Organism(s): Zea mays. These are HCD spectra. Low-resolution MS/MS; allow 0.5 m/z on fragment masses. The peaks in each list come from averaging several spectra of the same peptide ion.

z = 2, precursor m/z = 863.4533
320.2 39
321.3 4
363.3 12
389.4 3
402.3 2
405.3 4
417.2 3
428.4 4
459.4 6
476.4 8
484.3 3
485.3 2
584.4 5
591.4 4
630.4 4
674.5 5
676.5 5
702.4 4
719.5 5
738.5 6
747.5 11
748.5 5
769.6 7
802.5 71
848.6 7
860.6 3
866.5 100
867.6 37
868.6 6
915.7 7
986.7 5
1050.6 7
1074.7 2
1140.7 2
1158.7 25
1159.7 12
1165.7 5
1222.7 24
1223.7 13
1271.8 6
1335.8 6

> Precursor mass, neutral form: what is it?
Neutral mass = 2 × (m/z − 1.00728) = 1724.892 Da.

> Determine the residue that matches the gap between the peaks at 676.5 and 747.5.
Spacing 71.0 -> alanine (A), residue mass 71.0.

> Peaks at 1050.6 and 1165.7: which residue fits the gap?
The interval measures 115.1 and matches aspartate (D), residue mass 115.0.

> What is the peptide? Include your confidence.
  GVYAIGDAIPGPM[+15.9949]LAHK: 0.99

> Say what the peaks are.
320.2 -> b3 | 363.3 -> a4 | 476.4 -> a5 | 676.5 -> b7 | 719.5 -> a8 | 747.5 -> b8 | 748.5 -> b8 isotope | 769.6 -> y7 | 848.6 -> y8-H2O | 860.6 -> b9 | 866.5 -> y8 | 867.6 -> y8 isotope | 986.7 -> a11 | 1050.6 -> y10 | 1165.7 -> y11 | 1222.7 -> y12 | 1223.7 -> y12 isotope | 1335.8 -> y13

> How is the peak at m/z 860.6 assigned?
m/z 860.6 corresponds to b9, i.e. the first 9 residues (GVYAIGDAI), charge 1+.

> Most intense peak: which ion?
m/z 866.5 = y8; the last 8 residues (PGPMLAHK), charge 1+.

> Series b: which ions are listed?
b3, b7, b8 and b9.